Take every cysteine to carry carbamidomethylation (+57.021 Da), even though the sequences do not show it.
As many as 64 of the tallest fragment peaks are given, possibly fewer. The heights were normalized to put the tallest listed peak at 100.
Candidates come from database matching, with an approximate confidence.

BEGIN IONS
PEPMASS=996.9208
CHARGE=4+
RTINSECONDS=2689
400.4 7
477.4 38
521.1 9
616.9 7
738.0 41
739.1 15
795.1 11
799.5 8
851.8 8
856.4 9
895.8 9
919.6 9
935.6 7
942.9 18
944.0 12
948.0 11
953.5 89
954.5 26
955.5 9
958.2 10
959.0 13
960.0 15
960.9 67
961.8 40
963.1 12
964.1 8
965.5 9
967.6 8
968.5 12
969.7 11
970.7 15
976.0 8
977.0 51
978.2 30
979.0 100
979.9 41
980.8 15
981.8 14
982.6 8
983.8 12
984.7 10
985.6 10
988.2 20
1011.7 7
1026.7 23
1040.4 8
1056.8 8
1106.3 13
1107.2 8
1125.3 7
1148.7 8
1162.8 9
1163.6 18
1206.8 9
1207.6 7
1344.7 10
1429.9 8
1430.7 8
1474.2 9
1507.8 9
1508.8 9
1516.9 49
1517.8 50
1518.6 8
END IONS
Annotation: y8 = 799.5, y8++ = 400.4, y9 = 856.4, y10 = 953.5, y10++ = 477.4, y11 = 1040.4, y21++ = 967.6, b13++ = 795.1, b14++ = 851.8, b17++ = 1026.7, b20++ = 1162.8, b21++ = 1206.8, b26++ = 1429.9, b28+++ = 1011.7, y10-H2O = 935.6, b28-H2O++ = 1507.8, y19++ or b15++ = 895.8, b28++ or y16 = 1516.9, y10 isotope = 954.5
Peptide call: [Acetyl]-SVLGEYERHCDSINSDFGSESGGCGDSSPGPSASQGPR (90%)
PTMs: acetylation on the N-terminus
Formula: C160H242N50O66S2
Source protein: Serine/threonine-protein kinase Nek9 (NEK9, Q8TD19)
Location: 2-39
Residues the ladder does not order: S1-I13, S15-F17, G18-E20, G22-D26, P31-R38

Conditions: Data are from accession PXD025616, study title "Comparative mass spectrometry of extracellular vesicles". Species in the dataset: Homo sapiens and Mus musculus. ITGAV immunoprecipitation with biotinylated antibody and streptavidin magnetic beads; SDS-PAGE in-gel trypsin digestion; nanoLC C18 120 min gradient; Orbitrap Fusion positive-mode DDA, FT MS1 and ion-trap CID MS2. Conditions of this sample: treatment: ITGAV immunoprecipitation; extract: anti-ITGAV pull-down with streptavidin magnetic beads. Proteolysis was carried out with trypsin. Instrument and fragmentation method: Orbitrap Fusion Lumos, CID. MS2 resolution: low (0.5 m/z tolerance).